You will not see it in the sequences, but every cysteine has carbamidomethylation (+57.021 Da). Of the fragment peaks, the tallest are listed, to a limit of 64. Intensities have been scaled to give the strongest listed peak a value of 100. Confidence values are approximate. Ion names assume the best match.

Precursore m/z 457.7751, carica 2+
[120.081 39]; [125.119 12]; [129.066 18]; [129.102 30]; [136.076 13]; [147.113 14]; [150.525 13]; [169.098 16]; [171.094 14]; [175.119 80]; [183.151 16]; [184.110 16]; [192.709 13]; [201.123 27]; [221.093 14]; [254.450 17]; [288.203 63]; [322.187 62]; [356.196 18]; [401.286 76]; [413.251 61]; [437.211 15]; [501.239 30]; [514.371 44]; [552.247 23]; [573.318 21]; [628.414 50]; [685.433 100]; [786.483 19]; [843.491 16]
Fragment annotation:
y1 +R: 175.119
y2 +L: 288.203
y3 +L: 401.286
y4 +L: 514.371
y5 +N: 628.414
y6 +G: 685.433
y7 +T: 786.483
b2 +AG: 129.066
y8-18(2+): 413.251
Possible peptides: {"AGTGNLLLR": "secure"}
Monoisotopic mass: 913.5345 Da | Mass error: +1.2 ppm | Matched intensity: 54% | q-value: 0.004 | From protein: Coatomer subunit alpha (COPA, P53621) | Position in protein: 459-467 | Taxon: Homo sapiens | Specificity: one end was not made by the enzyme

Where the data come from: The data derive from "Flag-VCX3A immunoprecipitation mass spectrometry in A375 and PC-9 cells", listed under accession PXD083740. Sample organism: Homo sapiens. Conditions of this sample: material: nuclear extract; genotype: doxycycline-inducible 3xFlag-VCX3A; extract: anti-Flag immunoprecipitate. Proteolysis was carried out with trypsin. Spectra were acquired by HCD fragmentation; the instrument was Q Exactive HF.